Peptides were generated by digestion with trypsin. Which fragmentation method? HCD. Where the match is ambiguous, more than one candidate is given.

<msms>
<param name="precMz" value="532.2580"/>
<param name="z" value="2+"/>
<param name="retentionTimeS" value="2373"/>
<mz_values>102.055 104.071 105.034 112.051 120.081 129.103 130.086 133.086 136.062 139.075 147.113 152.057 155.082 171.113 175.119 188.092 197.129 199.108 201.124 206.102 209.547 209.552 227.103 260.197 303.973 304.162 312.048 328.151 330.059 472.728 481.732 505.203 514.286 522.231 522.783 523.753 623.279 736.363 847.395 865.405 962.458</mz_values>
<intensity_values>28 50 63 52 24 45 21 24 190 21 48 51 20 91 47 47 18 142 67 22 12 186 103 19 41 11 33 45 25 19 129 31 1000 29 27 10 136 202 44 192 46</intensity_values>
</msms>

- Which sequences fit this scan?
  #1 TPELTW(diox)ER [fairly high]

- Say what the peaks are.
  y1 175.119
y2 304.162
y3 522.231
y4 623.279
y5 736.363
y6 865.405
y7 962.458
y7++ 481.732
b2 199.108
b3 328.151
y3-NH3 505.203
y6-H2O 847.395
y7-H2O++ 472.728
a2 171.113
immonium E 102.055

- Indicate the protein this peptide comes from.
  Putative adenosylhomocysteinase 3 (Ahcyl2, Q68FL4), residues 494 to 501; the same sequence is also encoded elsewhere (other genes: 1).

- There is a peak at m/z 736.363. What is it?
  m/z 736.363 is identified as y5, representing the last 5 residues (LTWER), charge 1+.